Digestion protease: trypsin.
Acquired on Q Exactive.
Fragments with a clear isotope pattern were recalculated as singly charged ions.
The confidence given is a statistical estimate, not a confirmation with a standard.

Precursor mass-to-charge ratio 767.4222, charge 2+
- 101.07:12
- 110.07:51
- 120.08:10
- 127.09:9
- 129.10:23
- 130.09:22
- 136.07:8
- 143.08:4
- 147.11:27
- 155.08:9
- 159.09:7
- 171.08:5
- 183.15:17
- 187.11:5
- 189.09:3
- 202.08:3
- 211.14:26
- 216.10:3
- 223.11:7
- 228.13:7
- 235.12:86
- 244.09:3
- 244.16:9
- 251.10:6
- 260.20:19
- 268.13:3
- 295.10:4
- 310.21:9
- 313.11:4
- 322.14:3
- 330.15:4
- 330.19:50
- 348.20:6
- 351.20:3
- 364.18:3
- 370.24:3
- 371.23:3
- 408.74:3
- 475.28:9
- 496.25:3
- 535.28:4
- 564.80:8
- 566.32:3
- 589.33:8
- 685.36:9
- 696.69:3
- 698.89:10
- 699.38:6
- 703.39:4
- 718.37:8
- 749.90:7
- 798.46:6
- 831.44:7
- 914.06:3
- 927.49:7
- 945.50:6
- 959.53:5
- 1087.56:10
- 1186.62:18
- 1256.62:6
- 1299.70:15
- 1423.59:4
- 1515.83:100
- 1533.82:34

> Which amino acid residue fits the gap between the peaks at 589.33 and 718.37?
It works out to 129.04, which fits glutamate (E) (residue mass 129.04).

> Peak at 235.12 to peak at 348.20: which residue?
The match is leucine or isoleucine (L/I): gap 113.08, residue mass 113.08.

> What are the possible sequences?
1) HPLVQQIENSQLK	99%

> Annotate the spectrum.
| m/z | ion |
|---|---|
| 101.07 | Imm-Q |
| 110.07 | Imm-H |
| 129.10 | y1-H2O |
| 130.09 | y1-NH3 |
| 147.11 | y1 |
| 183.15 | int PL-CO |
| 202.08 | int NS |
| 211.14 | int PL |
| 216.10 | int SQ |
| 228.13 | int VQ |
| 235.12 | b2 |
| 244.09 | int EN |
| 260.20 | y2 |
| 310.21 | int PLV |
| 330.19 | b3-H2O |
| 348.20 | b3 |
| 370.24 | y3-H2O |
| 371.23 | y3-NH3 |
| 408.74 | b7 2+ |
| 475.28 | y4 |
| 535.28 | y9-H2O 2+ |
| 564.80 | b10-H2O 2+ |
| 566.32 | int PLVQQ |
| 589.33 | y5 |
| 685.36 | b12-H2O 2+ |
| 698.89 | y12 2+ |
| 703.39 | b6 |
| 718.37 | y6 |
| 798.46 | b7-H2O |
| 831.44 | y7 |
| 927.49 | b8-H2O |
| 945.50 | b8 |
| 959.53 | y8 |
| 1087.56 | y9 |
| 1186.62 | y10 |
| 1256.62 | b11-H2O |
| 1299.70 | y11 |
| 1533.82 | parent |

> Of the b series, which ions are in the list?
b2, b3, b6, b7 and b8.